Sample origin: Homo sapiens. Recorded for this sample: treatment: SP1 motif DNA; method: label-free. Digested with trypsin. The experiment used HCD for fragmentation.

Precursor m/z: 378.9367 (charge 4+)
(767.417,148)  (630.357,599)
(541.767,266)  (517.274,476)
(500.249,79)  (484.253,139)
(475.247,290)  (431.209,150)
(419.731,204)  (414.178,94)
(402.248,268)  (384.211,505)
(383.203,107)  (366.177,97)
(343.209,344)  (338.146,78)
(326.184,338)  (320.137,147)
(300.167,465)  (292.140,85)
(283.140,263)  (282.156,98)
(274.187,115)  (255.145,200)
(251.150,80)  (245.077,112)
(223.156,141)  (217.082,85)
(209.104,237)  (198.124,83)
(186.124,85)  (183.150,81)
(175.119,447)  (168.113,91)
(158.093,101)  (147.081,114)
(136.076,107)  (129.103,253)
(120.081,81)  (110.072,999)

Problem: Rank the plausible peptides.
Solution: KGNMDEAHIDQVR (99%)

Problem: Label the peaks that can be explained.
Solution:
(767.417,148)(y6)  (630.357,599)(y5)
(541.767,266)(y9(2+))  (517.274,476)(y4)
(500.249,79)(y4-NH3)  (484.253,139)(y8(2+))
(475.247,290)(y8-H2O(2+))  (431.209,150)(b4)
(419.731,204)(y7(2+))  (414.178,94)(b4-NH3)
(402.248,268)(y3)  (384.211,505)(y6(2+))
(383.203,107)(unknown)  (366.177,97)(internal HID)
(343.209,344)(unknown)  (338.146,78)(b6(2+))
(326.184,338)(unknown)  (320.137,147)(unknown)
(300.167,465)(b3)  (292.140,85)(unknown)
(283.140,263)(b3-NH3)  (282.156,98)(b3-H2O)
(274.187,115)(y2)  (255.145,200)(unknown)
(251.150,80)(internal HI)  (245.077,112)(internal DE)
(223.156,141)(internal HI-CO)  (217.082,85)(internal DE-CO)
(209.104,237)(internal AH)  (198.124,83)(unknown)
(186.124,85)(b2)  (183.150,81)(unknown)
(175.119,447)(y1)  (168.113,91)(b2-H2O)
(158.093,101)(y1-NH3)  (147.081,114)(unknown)
(136.076,107)(unknown)  (129.103,253)(unknown)
(120.081,81)(unknown)  (110.072,999)(immonium H)

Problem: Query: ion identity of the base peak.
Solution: The peak at m/z 110.072 is the ion immonium H, which here means the immonium ion of histidine.

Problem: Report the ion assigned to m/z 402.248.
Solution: For m/z 402.248, the assignment is y3: the last 3 residues (QVR), charge 1+.

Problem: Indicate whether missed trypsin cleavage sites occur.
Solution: 1 in total, after K1.